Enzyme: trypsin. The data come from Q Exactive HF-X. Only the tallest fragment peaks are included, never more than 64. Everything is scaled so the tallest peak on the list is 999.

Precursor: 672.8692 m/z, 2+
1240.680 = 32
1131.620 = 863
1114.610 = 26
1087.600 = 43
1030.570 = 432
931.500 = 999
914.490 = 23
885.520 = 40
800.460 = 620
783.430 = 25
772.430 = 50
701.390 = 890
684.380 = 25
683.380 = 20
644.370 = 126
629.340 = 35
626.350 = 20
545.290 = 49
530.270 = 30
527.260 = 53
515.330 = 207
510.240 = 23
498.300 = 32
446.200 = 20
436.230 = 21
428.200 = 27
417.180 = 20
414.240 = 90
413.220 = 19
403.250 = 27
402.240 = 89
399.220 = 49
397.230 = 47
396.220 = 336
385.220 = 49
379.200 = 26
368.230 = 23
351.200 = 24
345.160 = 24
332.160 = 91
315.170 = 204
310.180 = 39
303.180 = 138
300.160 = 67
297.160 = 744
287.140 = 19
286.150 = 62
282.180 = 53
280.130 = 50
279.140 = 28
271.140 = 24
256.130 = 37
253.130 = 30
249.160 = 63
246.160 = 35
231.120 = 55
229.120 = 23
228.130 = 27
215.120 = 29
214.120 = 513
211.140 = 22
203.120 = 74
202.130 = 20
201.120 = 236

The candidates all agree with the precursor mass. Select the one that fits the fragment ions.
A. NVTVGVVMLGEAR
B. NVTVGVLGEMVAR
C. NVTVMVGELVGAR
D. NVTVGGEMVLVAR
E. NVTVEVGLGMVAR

(C)

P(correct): 99%
Peak assignments: 246.160: y2 | 303.180: y3 | 402.240: y4 | 515.330: y5 | 644.370: y6 | 701.390: y7 | 351.200: y7 2+ | 800.460: y8 | 931.500: y9 | 1030.570: y10 | 1131.620: y11 | 214.120: b2 | 315.170: b3 | 414.240: b4 | 286.150: y3-NH3 | 385.220: y4-NH3 | 498.300: y5-NH3 | 626.350: y6-H2O | 683.380: y7-H2O | 684.380: y7-NH3 | 783.430: y8-NH3 | 914.490: y9-NH3 | 1114.610: y11-NH3 | 297.160: b3-H2O | 396.220: b4-H2O | 527.260: b5-H2O | 417.180: int. MVGE